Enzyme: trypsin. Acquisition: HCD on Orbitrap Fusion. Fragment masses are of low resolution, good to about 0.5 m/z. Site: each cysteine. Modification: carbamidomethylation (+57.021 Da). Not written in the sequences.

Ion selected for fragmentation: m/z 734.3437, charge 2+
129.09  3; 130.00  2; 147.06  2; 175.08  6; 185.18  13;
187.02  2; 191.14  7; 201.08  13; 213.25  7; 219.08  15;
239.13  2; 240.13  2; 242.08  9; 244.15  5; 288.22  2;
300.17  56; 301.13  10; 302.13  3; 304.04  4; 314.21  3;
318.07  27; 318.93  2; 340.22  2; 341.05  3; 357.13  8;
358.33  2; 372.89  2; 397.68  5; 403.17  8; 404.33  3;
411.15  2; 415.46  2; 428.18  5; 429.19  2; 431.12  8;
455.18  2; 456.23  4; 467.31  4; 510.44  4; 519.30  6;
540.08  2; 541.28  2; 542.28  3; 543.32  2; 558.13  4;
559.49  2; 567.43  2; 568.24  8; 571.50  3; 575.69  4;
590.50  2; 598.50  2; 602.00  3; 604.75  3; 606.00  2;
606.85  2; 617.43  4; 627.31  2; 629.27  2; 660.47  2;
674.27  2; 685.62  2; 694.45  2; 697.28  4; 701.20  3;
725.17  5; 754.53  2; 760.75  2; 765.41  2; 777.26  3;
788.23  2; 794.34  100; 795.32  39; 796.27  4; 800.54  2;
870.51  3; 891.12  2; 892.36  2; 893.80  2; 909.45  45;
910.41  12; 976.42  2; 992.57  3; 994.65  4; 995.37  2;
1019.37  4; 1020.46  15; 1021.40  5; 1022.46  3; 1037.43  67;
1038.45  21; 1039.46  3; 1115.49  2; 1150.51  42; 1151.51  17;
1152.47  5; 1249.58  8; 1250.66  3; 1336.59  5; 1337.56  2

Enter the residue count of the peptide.
Residue count: 12.

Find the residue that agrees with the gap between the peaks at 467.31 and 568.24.
The step is 100.93; threonine (T) has residue mass 101.05 and matches it.

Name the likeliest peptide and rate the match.
#1 MSVIQDPETYER (0.99)

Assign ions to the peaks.
y1 175.08, a2 191.14, b2-H2O 201.08, b2 219.08, b3-H2O 300.17, y2 304.04, b3 318.07, y6²⁺ 397.68, a4 403.17, b4 431.12, y3 467.31, y8²⁺ 519.30, b5-NH3 542.28, y4 568.24, b6 674.27, y5 697.28, y6-NH3 777.26, y6 794.34, y6 13C 795.32, y7 909.45, y7 13C 910.41, y8-H2O 1019.37, y8-NH3 1020.46, y8-NH3 13C 1021.40, y8 1037.43, y8 13C 1038.45, y9 1150.51, y9 13C 1151.51, y10 1249.58, y10 13C 1250.66, y11 1336.59, y11 13C 1337.56